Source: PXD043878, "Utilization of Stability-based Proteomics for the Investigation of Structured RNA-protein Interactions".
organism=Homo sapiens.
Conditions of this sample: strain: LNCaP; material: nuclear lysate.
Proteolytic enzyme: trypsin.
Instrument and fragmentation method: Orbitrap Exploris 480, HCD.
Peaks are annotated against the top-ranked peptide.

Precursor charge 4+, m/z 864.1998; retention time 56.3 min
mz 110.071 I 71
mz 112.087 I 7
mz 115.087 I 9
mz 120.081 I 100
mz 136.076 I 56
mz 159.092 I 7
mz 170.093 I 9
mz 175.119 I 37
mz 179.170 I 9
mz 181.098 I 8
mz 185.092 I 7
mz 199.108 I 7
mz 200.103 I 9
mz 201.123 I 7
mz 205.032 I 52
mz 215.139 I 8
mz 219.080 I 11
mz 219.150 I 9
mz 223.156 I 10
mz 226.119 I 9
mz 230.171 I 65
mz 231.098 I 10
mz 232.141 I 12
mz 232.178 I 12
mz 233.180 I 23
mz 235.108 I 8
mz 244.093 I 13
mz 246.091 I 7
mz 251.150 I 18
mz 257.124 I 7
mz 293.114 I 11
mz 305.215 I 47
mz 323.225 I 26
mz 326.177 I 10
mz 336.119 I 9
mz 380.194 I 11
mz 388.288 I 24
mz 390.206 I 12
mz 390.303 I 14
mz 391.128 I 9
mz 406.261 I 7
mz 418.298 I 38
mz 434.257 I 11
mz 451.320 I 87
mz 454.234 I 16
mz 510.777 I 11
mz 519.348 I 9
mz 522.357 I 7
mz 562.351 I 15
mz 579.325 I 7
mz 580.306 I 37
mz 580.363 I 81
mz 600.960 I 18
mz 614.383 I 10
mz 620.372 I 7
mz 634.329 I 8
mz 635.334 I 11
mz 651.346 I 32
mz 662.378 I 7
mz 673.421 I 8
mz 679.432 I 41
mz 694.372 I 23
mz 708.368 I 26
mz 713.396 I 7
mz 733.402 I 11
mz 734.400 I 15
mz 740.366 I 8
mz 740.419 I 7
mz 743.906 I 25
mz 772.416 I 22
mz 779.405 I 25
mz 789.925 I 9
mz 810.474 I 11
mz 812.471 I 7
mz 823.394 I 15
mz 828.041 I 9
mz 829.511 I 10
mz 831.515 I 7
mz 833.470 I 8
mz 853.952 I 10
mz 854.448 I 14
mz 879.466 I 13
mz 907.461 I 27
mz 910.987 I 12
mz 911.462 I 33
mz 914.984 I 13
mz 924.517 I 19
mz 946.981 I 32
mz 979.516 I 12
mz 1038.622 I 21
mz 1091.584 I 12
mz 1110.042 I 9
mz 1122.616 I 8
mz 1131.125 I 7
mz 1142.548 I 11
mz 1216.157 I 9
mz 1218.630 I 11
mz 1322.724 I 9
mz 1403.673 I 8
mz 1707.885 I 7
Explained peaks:
175.119  y_1
1322.724  y_8
789.925  y_10^2+
1707.885  y_11
854.448  y_11^2+
910.987  y_12^2+
979.516  y_13^2+
580.306  b_3
651.346  b_4
779.405  b_5
907.461  b_6
1091.584  b_8
879.466  a_6
380.194  int. EIH
110.071  Imm-H
112.087  Imm-R-NH3
136.076  Imm-Y
305.215  whole tag
Plausible peptides: {"[TMTpro]-SGMAQQIAYEIHLEQQSEEELQK[TMTpro]R": 0.99}
Elemental formula: C136[13C]14H243N37[15N]4O49S | Calculated monoisotopic mass: 3452.7855 Da | Mass error: -4.5 ppm | Cleavages seen: 11 of 23 | Protein: Ral GTPase-activating protein subunit beta (RALGAPB, Q86X10) | Position in protein: 1064-1087 | Residues the ladder does not order: S1-M3, I7-A8, Y9-I11, S17-K23